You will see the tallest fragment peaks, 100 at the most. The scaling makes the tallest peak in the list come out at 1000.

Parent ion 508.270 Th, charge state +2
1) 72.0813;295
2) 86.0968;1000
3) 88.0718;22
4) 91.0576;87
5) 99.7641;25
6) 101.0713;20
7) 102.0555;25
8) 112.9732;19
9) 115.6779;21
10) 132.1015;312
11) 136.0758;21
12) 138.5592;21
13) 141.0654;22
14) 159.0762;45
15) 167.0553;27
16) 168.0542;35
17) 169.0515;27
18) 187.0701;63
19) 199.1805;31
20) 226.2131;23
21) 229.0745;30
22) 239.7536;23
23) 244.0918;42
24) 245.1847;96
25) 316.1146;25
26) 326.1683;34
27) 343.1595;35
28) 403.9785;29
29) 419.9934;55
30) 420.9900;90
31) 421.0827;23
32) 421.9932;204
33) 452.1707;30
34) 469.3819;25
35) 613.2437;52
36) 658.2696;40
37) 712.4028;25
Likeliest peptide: GEENDIILL (confidence 98%)
Modifications: none | Bond coverage: 5 of 8 | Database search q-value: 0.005 | Source protein: NFX1-type zinc finger-containing protein 1 (ZNFX1, Q9P2E3) | Taxon: Homo sapiens | Stretches of unproven order: G1-E2, N4-I6
What each peak is:
* 132.1015 = y1+
* 245.1847 = y2+
* 187.0701 = b2+
* 316.1146 = b3+
* 658.2696 = b6+
* 159.0762 = a2+
* 244.0918 = int EN
* 343.1595 = int NDI
* 86.0968 = Imm-L/I
* 102.0555 = Imm-E

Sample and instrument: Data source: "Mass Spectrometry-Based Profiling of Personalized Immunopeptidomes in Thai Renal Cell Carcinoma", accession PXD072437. The sample derives from Homo sapiens. The sample: material: kidney tumour tissue; clinical group: renal cell carcinoma; extract: HLA class I immunopeptides (W6/32 immunoprecipitation); fraction: 6. The analysis was done without digesting the sample with a protease. Recorded on Q Exactive HF.